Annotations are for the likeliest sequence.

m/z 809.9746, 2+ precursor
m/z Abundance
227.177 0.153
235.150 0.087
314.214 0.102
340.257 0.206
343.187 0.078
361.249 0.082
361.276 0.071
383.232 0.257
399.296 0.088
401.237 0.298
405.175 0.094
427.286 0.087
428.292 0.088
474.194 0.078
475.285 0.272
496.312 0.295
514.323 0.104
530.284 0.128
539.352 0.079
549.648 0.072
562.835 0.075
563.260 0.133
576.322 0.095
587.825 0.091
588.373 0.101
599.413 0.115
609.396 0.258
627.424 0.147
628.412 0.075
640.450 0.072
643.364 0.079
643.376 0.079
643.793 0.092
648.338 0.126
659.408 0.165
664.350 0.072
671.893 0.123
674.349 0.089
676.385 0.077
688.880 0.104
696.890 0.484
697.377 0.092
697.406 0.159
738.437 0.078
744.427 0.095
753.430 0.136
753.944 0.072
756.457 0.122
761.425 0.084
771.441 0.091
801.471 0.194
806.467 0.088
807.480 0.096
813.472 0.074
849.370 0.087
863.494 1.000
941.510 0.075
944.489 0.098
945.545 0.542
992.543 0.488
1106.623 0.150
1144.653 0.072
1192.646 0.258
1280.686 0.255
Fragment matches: b2 227.177, b3 340.257, y3 361.249, a4 399.296, int LLSS 401.237, int EGFA 405.175, b4 427.286, y4 475.285, b5-18 496.312, b5 514.323, y11-18^2 587.825, y5 588.373, b6-18 609.396, y6 659.408, y13^2 696.890, b7-18 738.437, y14-18^2 744.427, y14^2 753.430, b7 756.457, parent-17^2 801.471, y7 806.467, b8 813.472, y8 863.494, y9 992.543, b11 1144.653, y11 1192.646
Plausible peptides:
#1 ILLSSLEGFAINTIK, 99%
Molecular formula: C75H127N17O22 | Theoretical neutral mass: 1617.9342 Da | Precursor error: +0.3 ppm | Intensity explained: 55% | Bonds covered: 12 of 14 | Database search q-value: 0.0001 | Precursor neutral mass: 1617.935 Da

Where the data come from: Digestion was done with trypsin. Acquired on timsTOF Pro.